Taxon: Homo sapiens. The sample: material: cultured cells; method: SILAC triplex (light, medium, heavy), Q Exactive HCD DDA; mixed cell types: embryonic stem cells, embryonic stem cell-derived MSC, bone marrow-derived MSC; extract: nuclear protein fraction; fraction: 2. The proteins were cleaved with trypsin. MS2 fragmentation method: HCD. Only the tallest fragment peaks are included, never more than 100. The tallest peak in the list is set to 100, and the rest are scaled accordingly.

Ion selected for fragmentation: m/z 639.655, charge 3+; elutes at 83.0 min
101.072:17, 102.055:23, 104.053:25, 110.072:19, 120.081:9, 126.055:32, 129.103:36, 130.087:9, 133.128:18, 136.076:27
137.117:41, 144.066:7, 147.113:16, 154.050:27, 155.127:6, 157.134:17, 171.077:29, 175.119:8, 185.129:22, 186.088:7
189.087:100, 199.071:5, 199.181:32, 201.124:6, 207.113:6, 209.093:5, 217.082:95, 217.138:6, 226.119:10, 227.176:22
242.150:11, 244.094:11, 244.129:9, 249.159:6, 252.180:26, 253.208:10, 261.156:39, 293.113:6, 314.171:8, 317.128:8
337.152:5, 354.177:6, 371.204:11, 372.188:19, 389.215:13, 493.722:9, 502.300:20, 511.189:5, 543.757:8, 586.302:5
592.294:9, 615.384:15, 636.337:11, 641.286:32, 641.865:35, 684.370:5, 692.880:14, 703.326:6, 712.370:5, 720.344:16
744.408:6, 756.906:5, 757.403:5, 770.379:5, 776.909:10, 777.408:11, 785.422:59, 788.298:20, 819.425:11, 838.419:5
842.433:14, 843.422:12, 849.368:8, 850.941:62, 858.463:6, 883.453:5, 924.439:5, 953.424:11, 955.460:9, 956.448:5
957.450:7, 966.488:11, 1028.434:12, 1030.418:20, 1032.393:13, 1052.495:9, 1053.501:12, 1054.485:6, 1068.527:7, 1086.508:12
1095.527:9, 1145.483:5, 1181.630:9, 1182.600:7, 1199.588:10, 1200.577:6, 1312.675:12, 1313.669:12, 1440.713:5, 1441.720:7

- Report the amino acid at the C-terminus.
  Lysine, i.e. K.

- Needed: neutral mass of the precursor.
  The m/z less the proton mass (1.00728), all multiplied by 3, is 1915.943 Da.

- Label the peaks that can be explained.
  147.113	y(1) +K
261.156	y(2) +N
389.215	y(3) +Q
502.300	y(4) +L
615.384	y(5) +L
858.463	y(7) +NE
636.337	y(10)++ +RQE
692.880	y(11)++ +L
756.906	y(12)++ +Q
785.422	y(13)++ +G
850.941	y(14)++ +M
217.082	b(2) +SE
129.103	y(1)-H2O
130.087	y(1)-NH3
244.129	y(2)-NH3
371.204	y(3)-H2O
372.188	y(3)-NH3
684.370	y(11)-NH3++
776.909	y(13)-NH3++
842.433	y(14)-NH3++
199.071	b(2)-H2O
189.087	a(2)
317.128	internal MGQ
101.072	imm Q
102.055	imm E
104.053	imm M
757.403	y(12)++ M+1
777.408	y(13)-NH3++ M+1

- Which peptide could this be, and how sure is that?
  SEMGQLRQENELLQNK, 0.99

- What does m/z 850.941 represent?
  m/z 850.941: y(14)++, the last 14 residues (MGQLRQENELLQNK), charge 2+.

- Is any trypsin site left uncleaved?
  1 (after R7).

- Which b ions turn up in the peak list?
  b2.

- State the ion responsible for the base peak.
  m/z 189.087: a(2), the first 2 residues (SE), charge 1+, minus CO.